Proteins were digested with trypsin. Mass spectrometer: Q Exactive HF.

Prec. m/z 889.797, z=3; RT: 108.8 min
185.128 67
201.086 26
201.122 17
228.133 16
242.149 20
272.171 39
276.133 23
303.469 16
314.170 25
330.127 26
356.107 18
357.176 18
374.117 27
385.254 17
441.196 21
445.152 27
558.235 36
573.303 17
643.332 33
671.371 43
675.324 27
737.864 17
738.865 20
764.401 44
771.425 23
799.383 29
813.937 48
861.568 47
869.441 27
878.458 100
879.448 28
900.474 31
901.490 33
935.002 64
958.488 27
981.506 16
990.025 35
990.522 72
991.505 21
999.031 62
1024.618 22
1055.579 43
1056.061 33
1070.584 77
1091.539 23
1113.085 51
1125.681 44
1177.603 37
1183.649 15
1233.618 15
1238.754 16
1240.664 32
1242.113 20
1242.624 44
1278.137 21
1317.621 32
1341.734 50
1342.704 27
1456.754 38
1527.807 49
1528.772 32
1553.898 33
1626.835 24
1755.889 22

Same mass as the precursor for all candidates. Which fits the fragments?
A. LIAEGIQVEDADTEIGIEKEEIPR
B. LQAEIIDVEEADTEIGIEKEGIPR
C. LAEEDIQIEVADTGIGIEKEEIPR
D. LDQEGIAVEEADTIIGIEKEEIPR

C, LAEEDIQIEVADTGIGIEKEEIPR.

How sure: very high
Explained peaks: y_2 (272.171); y_3 (385.254); y_5 (643.332); y_6 (771.425); y_7 (900.474); y_9 (1070.584); y_10 (1183.649); y_12 (1341.734); y_12^2 (671.371); y_13 (1456.754); y_14 (1527.807); y_14^2 (764.401); y_15^2 (813.937); y_16 (1755.889); y_16^2 (878.458); y_17^2 (935.002); y_18^2 (999.031); y_19^2 (1055.579); y_20^2 (1113.085); y_21^2 (1177.603); y_22^2 (1242.113); b_2 (185.128); b_3 (314.170); b_5 (558.235); b_7 (799.383); y_16-18^2 (869.441); y_18-18^2 (990.025); y_18-17^2 (990.522); y_22-17^2 (1233.618); int. AE (201.086); int. GIG (228.133); int. IQ (242.149); int. AEE (330.127); int. EED-18 (356.107); int. DIQ (357.176); int. EED (374.117); int. AEED (445.152); y_22^2 isotope (1242.624)